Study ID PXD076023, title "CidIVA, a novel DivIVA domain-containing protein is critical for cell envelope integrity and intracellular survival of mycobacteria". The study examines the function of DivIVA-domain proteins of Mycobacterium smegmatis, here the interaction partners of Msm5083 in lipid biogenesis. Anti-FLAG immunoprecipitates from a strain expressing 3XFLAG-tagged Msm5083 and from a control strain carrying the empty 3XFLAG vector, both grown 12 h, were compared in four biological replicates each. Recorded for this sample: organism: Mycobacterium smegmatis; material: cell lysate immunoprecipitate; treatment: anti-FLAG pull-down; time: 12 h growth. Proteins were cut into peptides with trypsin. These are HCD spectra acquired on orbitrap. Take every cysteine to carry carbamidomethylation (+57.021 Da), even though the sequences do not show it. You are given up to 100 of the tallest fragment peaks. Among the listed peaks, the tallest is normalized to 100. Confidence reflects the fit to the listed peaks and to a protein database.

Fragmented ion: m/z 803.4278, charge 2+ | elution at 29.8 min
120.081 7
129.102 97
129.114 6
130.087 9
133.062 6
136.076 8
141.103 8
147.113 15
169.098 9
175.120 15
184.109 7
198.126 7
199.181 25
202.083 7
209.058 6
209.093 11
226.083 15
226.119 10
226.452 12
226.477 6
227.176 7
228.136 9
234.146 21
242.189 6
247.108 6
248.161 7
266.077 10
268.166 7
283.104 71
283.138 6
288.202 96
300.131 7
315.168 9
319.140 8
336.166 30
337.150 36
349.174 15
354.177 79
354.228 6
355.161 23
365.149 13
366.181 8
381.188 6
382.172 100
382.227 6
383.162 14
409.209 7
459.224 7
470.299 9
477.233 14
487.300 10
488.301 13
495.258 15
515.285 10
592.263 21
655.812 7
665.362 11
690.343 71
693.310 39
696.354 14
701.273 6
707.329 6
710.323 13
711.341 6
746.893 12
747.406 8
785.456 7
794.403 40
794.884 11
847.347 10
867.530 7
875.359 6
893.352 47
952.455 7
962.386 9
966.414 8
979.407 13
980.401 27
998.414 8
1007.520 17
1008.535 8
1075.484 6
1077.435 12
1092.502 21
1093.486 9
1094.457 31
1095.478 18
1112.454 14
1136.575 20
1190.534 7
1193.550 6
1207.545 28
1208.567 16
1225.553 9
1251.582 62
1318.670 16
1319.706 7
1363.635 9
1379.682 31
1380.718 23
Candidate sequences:
  LIKDENVEYVDIR - secure
PTMs: none
Elemental formula: C71H116N18O24
Theoretical neutral mass: 1604.8410 Da
Precursor error: +0.0 ppm
Intensity explained: 27%
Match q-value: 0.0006
Residues whose order the peaks leave open: N6-V7, Y9-D11
Matched peaks: {"129.114": "immonium R", "136.076": "immonium Y", "175.120": "y1", "199.181": "a2", "227.176": "b2", "288.202": "y2", "470.299": "b4", "495.258": "y8-18^2", "665.362": "y5", "690.343": "y11^2", "696.354": "b6-17", "746.893": "y12^2", "794.403": "y6", "1007.520": "y8", "1136.575": "y9", "1251.582": "y10", "1318.670": "b11", "1379.682": "y11"}